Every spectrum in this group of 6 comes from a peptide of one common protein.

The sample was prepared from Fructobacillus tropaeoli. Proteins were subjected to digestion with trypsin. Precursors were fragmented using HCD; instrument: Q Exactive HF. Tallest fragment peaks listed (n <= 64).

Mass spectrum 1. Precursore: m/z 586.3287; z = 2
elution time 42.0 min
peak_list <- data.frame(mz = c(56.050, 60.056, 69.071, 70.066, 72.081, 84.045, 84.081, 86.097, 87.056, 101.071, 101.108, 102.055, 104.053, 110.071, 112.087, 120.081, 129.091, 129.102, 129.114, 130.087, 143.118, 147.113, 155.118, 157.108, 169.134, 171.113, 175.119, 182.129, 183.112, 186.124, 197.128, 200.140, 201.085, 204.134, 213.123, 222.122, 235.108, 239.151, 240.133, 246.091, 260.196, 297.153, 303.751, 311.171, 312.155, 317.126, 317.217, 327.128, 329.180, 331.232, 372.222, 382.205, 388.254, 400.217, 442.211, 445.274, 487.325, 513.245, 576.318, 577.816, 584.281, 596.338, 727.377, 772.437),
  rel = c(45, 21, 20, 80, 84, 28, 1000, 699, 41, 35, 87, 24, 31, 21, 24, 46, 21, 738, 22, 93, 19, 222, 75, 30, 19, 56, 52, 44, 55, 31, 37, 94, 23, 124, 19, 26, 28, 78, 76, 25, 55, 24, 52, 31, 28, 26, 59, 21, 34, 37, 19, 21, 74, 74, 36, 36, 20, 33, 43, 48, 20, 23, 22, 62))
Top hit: KAEAPVMNALK (confidence 0.99)
Peak annotations:
- P immonium, 70.07
- V immonium, 72.08
- E-H2O immonium, 84.05
- K-NH3 immonium, 84.08
- L/I immonium, 86.10
- N immonium, 87.06
- a1, 101.11
- E immonium, 102.06
- M immonium, 104.05
- y1-H2O, 129.10
- y1-NH3, 130.09
- y1, 147.11
- internal-PV-CO, 169.13
- b2-H2O, 182.13
- b2-NH3, 183.11
- internal-PV, 197.13
- b2, 200.14
- internal-AE, 201.09
- b5-H2O++, 240.13
- internal-MN, 246.09
- y2, 260.20
- b3-H2O, 311.17
- b3-NH3, 312.16
- internal-MNA, 317.13
- b3, 329.18
- y3, 331.23
- a4, 372.22
- b4-H2O, 382.21
- b4, 400.22
- internal-PVMN, 442.21
- y4, 445.27
- internal-PVMNA, 513.25
- y5, 576.32
- precursor-NH3++, 577.82
- b6, 596.34
- b7, 727.38
- y7, 772.44

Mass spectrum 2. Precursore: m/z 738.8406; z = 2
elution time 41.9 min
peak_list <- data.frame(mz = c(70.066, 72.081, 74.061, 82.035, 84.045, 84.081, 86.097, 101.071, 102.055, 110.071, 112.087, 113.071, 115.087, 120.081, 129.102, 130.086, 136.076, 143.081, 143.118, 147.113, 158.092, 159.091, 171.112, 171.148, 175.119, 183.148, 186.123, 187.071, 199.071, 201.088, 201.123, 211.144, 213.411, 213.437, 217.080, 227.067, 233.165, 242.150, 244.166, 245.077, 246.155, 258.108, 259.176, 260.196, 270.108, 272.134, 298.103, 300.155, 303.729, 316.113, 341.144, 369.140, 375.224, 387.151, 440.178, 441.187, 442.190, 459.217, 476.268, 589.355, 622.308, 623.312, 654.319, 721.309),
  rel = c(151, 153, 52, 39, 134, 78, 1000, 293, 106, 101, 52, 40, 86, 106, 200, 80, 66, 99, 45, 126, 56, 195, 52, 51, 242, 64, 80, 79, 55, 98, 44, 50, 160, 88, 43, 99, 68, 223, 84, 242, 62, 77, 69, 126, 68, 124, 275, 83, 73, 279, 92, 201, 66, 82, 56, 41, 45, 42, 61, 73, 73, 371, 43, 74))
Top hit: EDAAAEDADLTDLK (confidence 0.99)
Peak annotations:
- T immonium, 74.06
- E-H2O immonium, 84.05
- K-NH3 immonium, 84.08
- L/I immonium, 86.10
- a1, 102.06
- y1-H2O, 129.10
- y1-NH3, 130.09
- y1, 147.11
- a2, 217.08
- b2-H2O, 227.07
- b2, 245.08
- internal-DAA, 258.11
- y2, 260.20
- b3-H2O, 298.10
- internal-ADL, 300.16
- b3, 316.11
- b4-H2O, 369.14
- y3, 375.22
- b4, 387.15
- b5-H2O, 440.18
- y4, 476.27
- y5, 589.36

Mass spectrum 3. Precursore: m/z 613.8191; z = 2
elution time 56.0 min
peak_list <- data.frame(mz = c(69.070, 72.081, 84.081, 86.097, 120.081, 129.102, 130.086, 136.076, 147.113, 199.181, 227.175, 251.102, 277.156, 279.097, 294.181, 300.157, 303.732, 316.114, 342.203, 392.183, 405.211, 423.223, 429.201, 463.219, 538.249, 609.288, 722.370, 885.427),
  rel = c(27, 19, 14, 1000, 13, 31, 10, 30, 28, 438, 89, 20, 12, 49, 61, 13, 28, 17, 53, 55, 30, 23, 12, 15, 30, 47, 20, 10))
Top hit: IIDYLADEFK (confidence 0.99)
Peak annotations:
- K-NH3 immonium, 84.08
- L/I immonium, 86.10
- F immonium, 120.08
- y1-H2O, 129.10
- y1-NH3, 130.09
- Y immonium, 136.08
- y1, 147.11
- a2, 199.18
- b2, 227.18
- internal-DY-CO, 251.10
- y2-NH3, 277.16
- internal-DY, 279.10
- y2, 294.18
- internal-LAD, 300.16
- internal-ADE, 316.11
- b3, 342.20
- internal-IDY, 392.18
- y3-H2O, 405.21
- y3, 423.22
- internal-LADE, 429.20
- internal-DYLA, 463.22
- y4, 538.25
- y5, 609.29
- y6, 722.37
- y7, 885.43

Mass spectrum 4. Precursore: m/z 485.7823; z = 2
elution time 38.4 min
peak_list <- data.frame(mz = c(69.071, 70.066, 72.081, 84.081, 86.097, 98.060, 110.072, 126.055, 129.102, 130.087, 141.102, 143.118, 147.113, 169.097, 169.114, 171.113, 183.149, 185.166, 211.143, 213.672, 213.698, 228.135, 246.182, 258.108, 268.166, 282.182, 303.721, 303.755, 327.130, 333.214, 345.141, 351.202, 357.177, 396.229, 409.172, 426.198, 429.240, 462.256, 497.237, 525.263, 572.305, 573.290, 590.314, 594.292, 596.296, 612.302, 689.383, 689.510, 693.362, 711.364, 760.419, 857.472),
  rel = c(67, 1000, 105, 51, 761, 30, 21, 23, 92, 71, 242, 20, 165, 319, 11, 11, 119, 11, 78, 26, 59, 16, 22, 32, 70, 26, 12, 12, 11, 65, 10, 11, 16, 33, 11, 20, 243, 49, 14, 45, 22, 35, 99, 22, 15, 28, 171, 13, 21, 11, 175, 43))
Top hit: IPAVQESVK (confidence 0.99)
Peak annotations:
- P immonium, 70.07
- V immonium, 72.08
- K-NH3 immonium, 84.08
- L/I immonium, 86.10
- y1-H2O, 129.10
- y1-NH3, 130.09
- internal-PA-CO, 141.10
- internal-AV-CO, 143.12
- y1, 147.11
- internal-PA, 169.10
- internal-AV, 171.11
- a2, 183.15
- b2, 211.14
- internal-VQ, 228.14
- y2, 246.18
- internal-QE, 258.11
- internal-PAV, 268.17
- b3, 282.18
- internal-QES-H2O, 327.13
- y3, 333.21
- internal-QES, 345.14
- internal-VQE, 357.18
- y8++, 429.24
- y4, 462.26
- internal-PAVQE, 525.26
- y5-H2O, 572.31
- y5-NH3, 573.29
- y5, 590.31
- internal-PAVQES, 612.30
- y6, 689.38
- y7, 760.42
- y8, 857.47

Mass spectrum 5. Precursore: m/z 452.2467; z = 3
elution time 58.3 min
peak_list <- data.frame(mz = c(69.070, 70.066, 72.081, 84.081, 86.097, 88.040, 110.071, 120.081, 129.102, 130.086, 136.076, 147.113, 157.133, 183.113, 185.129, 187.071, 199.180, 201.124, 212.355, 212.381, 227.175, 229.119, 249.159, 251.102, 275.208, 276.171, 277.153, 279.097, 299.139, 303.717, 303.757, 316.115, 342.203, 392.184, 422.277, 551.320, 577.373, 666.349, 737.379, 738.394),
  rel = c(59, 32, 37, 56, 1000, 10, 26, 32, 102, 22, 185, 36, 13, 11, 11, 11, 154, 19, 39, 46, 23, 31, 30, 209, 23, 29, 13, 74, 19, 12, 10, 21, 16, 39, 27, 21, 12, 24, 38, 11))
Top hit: IIDYLADEFKK (confidence 0.99)
Peak annotations:
- K-NH3 immonium, 84.08
- L/I immonium, 86.10
- D immonium, 88.04
- F immonium, 120.08
- y1-H2O, 129.10
- y1-NH3, 130.09
- Y immonium, 136.08
- y1, 147.11
- internal-LA-CO, 157.13
- internal-LA, 185.13
- internal-AD, 187.07
- a2, 199.18
- internal-ID-CO, 201.12
- b2, 227.18
- internal-ID, 229.12
- internal-YL-CO, 249.16
- internal-DY-CO, 251.10
- y2, 275.21
- internal-FK, 276.17
- internal-YL, 277.15
- internal-DY, 279.10
- internal-ADE, 316.12
- b3, 342.20
- internal-IDY, 392.18
- y3, 422.28
- y4, 551.32
- y5, 666.35
- y6, 737.38

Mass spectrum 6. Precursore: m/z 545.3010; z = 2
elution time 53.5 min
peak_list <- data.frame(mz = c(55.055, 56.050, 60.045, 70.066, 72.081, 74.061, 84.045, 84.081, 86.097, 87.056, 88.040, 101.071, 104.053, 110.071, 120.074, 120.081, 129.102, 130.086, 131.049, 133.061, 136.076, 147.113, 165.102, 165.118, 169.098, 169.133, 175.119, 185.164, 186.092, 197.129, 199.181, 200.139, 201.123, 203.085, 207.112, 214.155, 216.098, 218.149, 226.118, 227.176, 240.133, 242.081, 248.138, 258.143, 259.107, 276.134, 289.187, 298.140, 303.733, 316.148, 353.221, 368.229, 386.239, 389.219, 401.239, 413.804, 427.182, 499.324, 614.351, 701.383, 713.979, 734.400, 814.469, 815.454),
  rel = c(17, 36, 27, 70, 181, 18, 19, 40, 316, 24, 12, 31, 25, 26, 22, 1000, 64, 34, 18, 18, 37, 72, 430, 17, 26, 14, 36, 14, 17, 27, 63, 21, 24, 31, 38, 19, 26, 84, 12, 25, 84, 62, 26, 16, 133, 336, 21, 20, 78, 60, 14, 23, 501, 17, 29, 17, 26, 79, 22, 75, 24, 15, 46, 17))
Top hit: FQLSDIPAAK (confidence 0.99)
Peak annotations:
- S immonium, 60.05
- P immonium, 70.07
- Q-NH3 immonium, 84.05
- K-NH3 immonium, 84.08
- L/I immonium, 86.10
- D immonium, 88.04
- Q immonium, 101.07
- F immonium, 120.08
- y1-H2O, 129.10
- y1-NH3, 130.09
- y1, 147.11
- internal-PA, 169.10
- y2-H2O, 200.14
- y2-NH3, 201.12
- y2, 218.15
- internal-PAA, 240.13
- a2, 248.14
- b2-NH3, 259.11
- b2, 276.13
- y3, 289.19
- internal-LSD-H2O, 298.14
- internal-LSD, 316.15
- internal-IPAA, 353.22
- y4-H2O, 368.23
- y4, 386.24
- b3, 389.22
- y5, 499.32
- y6, 614.35
- y7, 701.38
- y8, 814.47

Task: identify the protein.
Chaperone protein DnaK (dnaK, A0ABN9YJH5).

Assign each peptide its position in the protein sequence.
IIDYLADEFK (207-216), IIDYLADEFKK (207-217), KAEAPVMNALK (286-296), IPAVQESVK (317-325), FQLSDIPAAK (428-437), EDAAAEDADLTDLK (548-561).

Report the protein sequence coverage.
The protein has 615 residues and they cover 55 of them (9%).